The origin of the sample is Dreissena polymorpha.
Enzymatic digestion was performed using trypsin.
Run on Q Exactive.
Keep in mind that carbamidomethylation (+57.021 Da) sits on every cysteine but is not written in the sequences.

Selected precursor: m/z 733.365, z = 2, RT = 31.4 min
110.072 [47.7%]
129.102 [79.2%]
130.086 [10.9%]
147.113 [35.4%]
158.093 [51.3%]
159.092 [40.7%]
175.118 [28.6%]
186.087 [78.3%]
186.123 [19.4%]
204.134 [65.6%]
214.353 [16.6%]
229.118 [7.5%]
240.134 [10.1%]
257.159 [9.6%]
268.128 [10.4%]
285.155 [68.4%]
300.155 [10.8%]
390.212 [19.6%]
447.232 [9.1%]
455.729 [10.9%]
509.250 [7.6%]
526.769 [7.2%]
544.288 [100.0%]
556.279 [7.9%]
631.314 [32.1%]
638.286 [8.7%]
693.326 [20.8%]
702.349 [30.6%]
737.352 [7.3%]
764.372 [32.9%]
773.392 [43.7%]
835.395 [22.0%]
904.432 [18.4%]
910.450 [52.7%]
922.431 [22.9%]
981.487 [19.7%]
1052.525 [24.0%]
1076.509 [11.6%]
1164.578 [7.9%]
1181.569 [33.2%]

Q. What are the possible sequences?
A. NAVEAAHAASPGWGK
Chance of being right: 0.99
Could also be: n/a

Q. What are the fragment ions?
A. 544.288 is y5; 129.102 is y1-18; 186.087 is b2; 285.155 is b3; 204.134 is y2; 910.450 is y9; 158.093 is a2; 110.072 is imm(H); 773.392 is y8; 159.092 is imm(W); 147.113 is y1; 1181.569 is y12; 764.372 is b8; 631.314 is y6; 702.349 is y7; 1052.525 is y11; 922.431 is b10; 835.395 is b9; 693.326 is b7; 981.487 is y10; 390.212 is y3; 186.123 is y2-18; 904.432 is b10-18; 1076.509 is b12; 130.086 is y1-17; 455.729 is y9^2+; 300.155 is int. AVE; 268.128 is b3-17; 257.159 is a3; 447.232 is y4; 556.279 is b6; 229.118 is int. VE; 526.769 is y11^2+

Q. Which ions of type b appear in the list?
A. b2, b3, b6, b7, b8, b9, b10 and b12.

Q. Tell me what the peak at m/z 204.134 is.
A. m/z 204.134 corresponds to y2, i.e. the last 2 residues (GK), charge 1+.

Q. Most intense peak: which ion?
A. The ion y5 accounts for m/z 544.288: the last 5 residues (PGWGK), charge 1+.